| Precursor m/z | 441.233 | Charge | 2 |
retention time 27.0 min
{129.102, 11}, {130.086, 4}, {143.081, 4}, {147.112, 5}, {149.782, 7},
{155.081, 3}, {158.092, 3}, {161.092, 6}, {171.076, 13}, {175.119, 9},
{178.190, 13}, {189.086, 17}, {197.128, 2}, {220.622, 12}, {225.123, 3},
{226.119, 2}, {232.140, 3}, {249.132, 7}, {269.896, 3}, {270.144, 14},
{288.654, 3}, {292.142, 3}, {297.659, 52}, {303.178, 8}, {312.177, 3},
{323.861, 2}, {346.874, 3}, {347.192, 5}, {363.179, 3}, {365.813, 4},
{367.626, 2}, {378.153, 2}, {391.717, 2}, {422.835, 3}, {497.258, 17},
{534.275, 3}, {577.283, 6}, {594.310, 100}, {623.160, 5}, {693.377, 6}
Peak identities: y(1) = 175.119, y(2) = 232.140, y(3) = 303.178, y(4)^2 = 220.622, y(5) = 497.258, y(5)^2 = 249.132, y(6) = 594.310, y(6)^2 = 297.659, y(7) = 693.377, y(7)^2 = 347.192, b(2) = 189.086, y(1)-NH3 = 158.092, y(6)-NH3 = 577.283, b(2)-H2O = 171.076, b(3)-H2O = 270.144, a(2) = 161.092, int. PG = 155.081, int. VP = 197.128, int. PGH = 292.142, int. PGHA = 363.179
Match: STVPGHAGR
Certainty: very strong, 99%
Alternative assignments: none close
Formula: C36H60N14O12; Calculated monoisotopic mass: 880.4515 Da; Bond coverage: 7 of 8; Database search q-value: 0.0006; Source protein: Purine nucleoside phosphorylase (PNP, P00491); Measured neutral mass: 880.451 Da; Order not fixed by the main ion series: S1-T2

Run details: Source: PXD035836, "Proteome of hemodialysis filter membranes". The specimen is from Homo sapiens. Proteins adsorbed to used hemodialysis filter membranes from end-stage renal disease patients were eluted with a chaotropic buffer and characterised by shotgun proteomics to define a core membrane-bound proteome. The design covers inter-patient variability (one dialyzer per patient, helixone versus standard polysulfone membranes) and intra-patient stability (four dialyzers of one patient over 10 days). Sample conditions: material: hemodialysis membrane eluate; clinical group: end stage renal disease; treatment: hemodialysis; extract: chaotropic buffer elution; method: Orbitrap Fusion Lumos. The protease used was trypsin. The experiment used HCD for fragmentation.